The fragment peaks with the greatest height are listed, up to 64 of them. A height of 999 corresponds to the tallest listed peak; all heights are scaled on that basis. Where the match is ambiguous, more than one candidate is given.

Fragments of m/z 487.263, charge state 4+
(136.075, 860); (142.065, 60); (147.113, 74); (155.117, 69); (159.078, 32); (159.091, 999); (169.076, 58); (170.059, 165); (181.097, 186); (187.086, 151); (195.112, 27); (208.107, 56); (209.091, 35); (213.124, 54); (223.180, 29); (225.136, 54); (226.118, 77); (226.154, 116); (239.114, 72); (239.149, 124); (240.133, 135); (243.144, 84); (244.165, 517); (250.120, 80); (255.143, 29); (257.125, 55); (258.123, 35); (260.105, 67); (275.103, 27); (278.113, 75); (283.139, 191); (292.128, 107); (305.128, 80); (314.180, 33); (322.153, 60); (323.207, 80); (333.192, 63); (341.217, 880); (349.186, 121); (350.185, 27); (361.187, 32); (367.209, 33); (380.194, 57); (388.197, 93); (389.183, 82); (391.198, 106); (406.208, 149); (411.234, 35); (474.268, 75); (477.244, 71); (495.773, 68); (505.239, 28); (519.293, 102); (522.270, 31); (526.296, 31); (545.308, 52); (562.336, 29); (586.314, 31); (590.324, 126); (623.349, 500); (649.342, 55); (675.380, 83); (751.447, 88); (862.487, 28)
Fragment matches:
m/z 147.113: y1 +K
m/z 244.165: y2 +P
m/z 341.217: y3 +P
m/z 526.296: y5 +GQ
m/z 623.349: y6 +P
m/z 751.447: y7 +K
m/z 243.144: b2 +KN
m/z 406.208: b3 +Y
m/z 519.293: b4 +L
m/z 590.324: b5 +A
m/z 226.154: y2-H2O
m/z 323.207: y3-H2O
m/z 495.773: y9-NH3++
m/z 225.136: b2-H2O
m/z 226.118: b2-NH3
m/z 388.197: b3-H2O
m/z 389.183: b3-NH3
m/z 380.194: b6-NH3++
m/z 562.336: a5
m/z 649.342: p+++
m/z 195.112: int. PP
m/z 250.120: int. NY-CO
m/z 257.125: int. QQ
m/z 258.123: int. AW
m/z 278.113: int. NY
m/z 283.139: int. PGQ
m/z 292.128: int. YQ
m/z 391.198: int. NYL
m/z 411.234: int. QKPG
m/z 477.244: int. PGQPP
m/z 136.075: Y immonium
m/z 159.091: W immonium
Sequence: KNYLAWYQQKPGQPPK - 99%
Elemental formula: C92H136N24O23 | Matched intensity: 74% | Bond coverage: 10 of 15 | Source protein: Immunoglobulin kappa variable 8-28 (Igkv8-28, A0A0G2JE47) | Precursor neutral mass: 1945.023 Da | Specificity: one end was not made by the enzyme | Residues whose order the peaks leave open: K1-N2, W6-Q9, G12-Q13

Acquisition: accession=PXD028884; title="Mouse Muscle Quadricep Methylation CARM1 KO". The sample under study is from Mus musculus. Sample details: material: quadriceps muscle; genotype: CARM1 muscle knockout; extract: monomethyl arginine immunoaffinity enrichment. Proteins were cut into peptides with trypsin. Fragmentation by HCD; spectra measured on Q Exactive HF.